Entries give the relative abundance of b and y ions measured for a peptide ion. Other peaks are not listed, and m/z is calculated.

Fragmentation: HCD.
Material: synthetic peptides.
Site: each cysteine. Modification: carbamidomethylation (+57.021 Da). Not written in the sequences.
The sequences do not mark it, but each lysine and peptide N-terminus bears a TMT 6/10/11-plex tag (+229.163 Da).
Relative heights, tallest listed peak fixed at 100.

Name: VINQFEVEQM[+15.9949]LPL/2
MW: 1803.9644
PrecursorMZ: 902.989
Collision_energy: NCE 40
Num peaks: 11
229.155 100 y2
329.239 6 b1
342.239 3 y3
442.323 39 b2
556.366 28 b3
684.424 74 b4
831.493 32 b5
960.535 80 b6
1059.604 24 b7
1188.646 20 b8
1316.705 8 b9

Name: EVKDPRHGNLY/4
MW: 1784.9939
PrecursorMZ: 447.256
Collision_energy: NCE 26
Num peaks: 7
182.081 5 y1
295.165 1 y2
428.725 15 y7++
465.787 100 b4++
497.953 13 b9+++
535.647 7 b10+++
746.425 1 b9++

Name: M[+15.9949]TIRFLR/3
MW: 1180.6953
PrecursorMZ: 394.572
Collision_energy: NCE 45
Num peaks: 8
175.119 100 y1
288.203 23 y2
296.190 5 y4++
352.732 56 y5++
377.206 7 b1
403.256 10 y6++
435.271 55 y3
478.253 2 b2

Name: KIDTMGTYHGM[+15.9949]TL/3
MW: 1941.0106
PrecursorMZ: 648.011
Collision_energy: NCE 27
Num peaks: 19
233.150 17 y2
294.218 7 b1++
350.760 10 b2++
380.185 10 y3
408.273 98 b3++
437.206 5 y4
458.797 7 b4++
524.317 7 b5++
552.828 7 b6++
574.265 17 y5
603.352 44 b7++
684.883 100 b8++
737.329 2 y6
753.413 66 b9++
781.924 22 b10++
815.539 2 b3
855.441 5 b11++
1127.486 10 y10
1368.760 5 b8

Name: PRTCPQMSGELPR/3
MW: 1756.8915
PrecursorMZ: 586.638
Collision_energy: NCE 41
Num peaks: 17
175.119 79 y1
272.172 40 y2
372.705 15 b4++
385.256 43 y3
421.231 12 b5++
485.261 80 b6++
550.781 42 b7++
571.320 31 y5
584.372 17 b3
594.297 25 b8++
622.807 29 b9++
658.352 100 y6
687.329 73 b10++
789.392 81 y7
917.451 32 y8
969.514 26 b6
1014.504 76 y9

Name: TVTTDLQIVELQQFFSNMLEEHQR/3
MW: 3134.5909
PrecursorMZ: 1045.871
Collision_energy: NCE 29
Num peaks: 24
175.119 11 y1
303.178 17 y2
440.236 23 y3
531.334 10 b3
569.279 19 y4
698.322 22 y5
747.409 51 b5
811.406 19 y6
860.493 30 b6
942.446 12 y7
988.551 100 b7
1056.489 16 y8
1101.635 53 b8
1143.521 39 y9
1200.704 46 b9
1290.590 59 y10
1329.746 44 b10
1437.658 46 y11
1442.830 17 b11
1565.717 24 y12
1570.889 7 b12
1693.775 15 y13
1806.859 8 y14
1935.902 7 y15

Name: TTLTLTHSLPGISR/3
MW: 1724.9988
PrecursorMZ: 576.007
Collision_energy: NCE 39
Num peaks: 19
175.119 20 y1
262.151 3 y2
265.158 2 y5++
331.218 7 b1
432.257 20 y4
433.746 12 y8++
484.270 3 y9++
499.298 13 b7++
529.309 100 y5
542.814 18 b8++
545.350 27 b3
599.356 3 b9++
642.393 30 y6
646.397 59 b4
729.425 74 y7
759.481 33 b5
860.529 38 b6
866.484 24 y8
967.532 8 y9

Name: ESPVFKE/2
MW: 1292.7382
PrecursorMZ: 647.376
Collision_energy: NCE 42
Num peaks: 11
359.213 100 b1
446.245 69 b2
505.318 51 y2
543.298 7 b3
573.850 11 b6++
642.366 40 b4
652.387 55 y3
751.455 9 y4
789.434 21 b5
848.508 50 y5
935.540 34 y6

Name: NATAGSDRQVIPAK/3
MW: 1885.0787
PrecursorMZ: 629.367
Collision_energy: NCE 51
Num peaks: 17
272.686 5 y3++
344.213 84 b1
376.276 88 y1
415.250 52 b2
447.313 40 y2
501.762 21 b8++
516.298 63 b3
520.843 3 y7++
544.366 100 y3
565.791 4 b9++
587.335 36 b4
644.357 38 b5
657.450 12 y4
731.389 17 b6
846.415 39 b7
884.577 6 y6
1002.517 8 b8

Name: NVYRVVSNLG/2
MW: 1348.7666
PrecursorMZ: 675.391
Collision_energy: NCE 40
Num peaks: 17
189.123 21 y2
344.213 56 b1
390.198 2 y4
431.261 8 b5++
443.282 100 b2
480.795 16 b6++
524.311 20 b7++
581.333 70 b8++
606.345 39 b3
637.875 9 b9++
744.436 12 y7
762.446 6 b4
907.500 19 y8
960.583 4 b6
1006.568 20 y9
1047.615 4 b7
1161.658 15 b8

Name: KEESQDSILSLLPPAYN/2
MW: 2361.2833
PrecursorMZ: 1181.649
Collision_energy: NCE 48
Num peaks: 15
133.061 42 y1
296.124 100 y2
367.161 11 y3
464.214 68 y4
561.267 100 y5
587.428 74 b1
688.377 37 b8++
716.471 42 b2
744.919 11 b9++
845.513 42 b3
932.545 21 b4
1060.604 16 b5
1175.631 90 b6
1262.663 37 b7
1375.747 11 b8